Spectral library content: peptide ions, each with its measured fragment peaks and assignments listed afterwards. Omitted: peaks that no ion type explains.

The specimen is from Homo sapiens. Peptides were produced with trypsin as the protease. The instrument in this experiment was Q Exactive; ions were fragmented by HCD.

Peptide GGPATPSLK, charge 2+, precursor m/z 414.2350
115.050 : 11 = b_2,
127.087 : 9 = int(GP-CO),
129.102 : 31 = y_1-H2O,
130.086 : 15 = y_1-NH3,
141.102 : 25 = int(PA-CO),
147.113 : 25 = y_1,
155.081 : 7 = int(GP),
169.097 : 25 = int(PA),
185.092 : 6 = int(PS),
212.103 : 20 = b_3,
226.119 : 4 = int(GPA),
252.134 : 5 = int(PAT-H2O),
255.145 : 6 = a_4,
260.197 : 12 = y_2,
264.163 : 4 = y_5-H2O 2+,
270.145 : 15 = int(PAT),
280.165 : 8 = int(PSL-H2O),
283.140 : 4 = b_4,
298.176 : 6 = int(PSL),
347.229 : 10 = y_3,
348.208 : 36 = y_7-H2O 2+,
357.213 : 100 = y_7 2+,
376.719 : 4 = y_8-H2O 2+,
426.270 : 7 = y_4-H2O,
444.281 : 69 = y_4,
454.229 : 5 = int(PATPS),
527.318 : 12 = y_5-H2O,
545.329 : 61 = y_5,
598.355 : 25 = y_6-H2O,
616.365 : 75 = y_6,
713.418 : 18 = y_7
Reliability: near certain, 99%

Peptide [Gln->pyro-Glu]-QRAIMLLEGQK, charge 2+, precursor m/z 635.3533
101.071 : 14 = Q immonium,
102.055 : 22 = E immonium,
129.102 : 100 = y_1-H2O,
130.086 : 21 = y_1-NH3,
147.113 : 38 = y_1,
258.145 : 29 = y_2-NH3,
332.193 : 16 = y_3,
626.839 : 10 = precursor-NH3 2+,
696.383 : 20 = b_6,
809.467 : 21 = b_7,
938.517 : 19 = b_8,
995.530 : 12 = b_9,
1123.591 : 9 = b_10
Reliability: near certain, 99%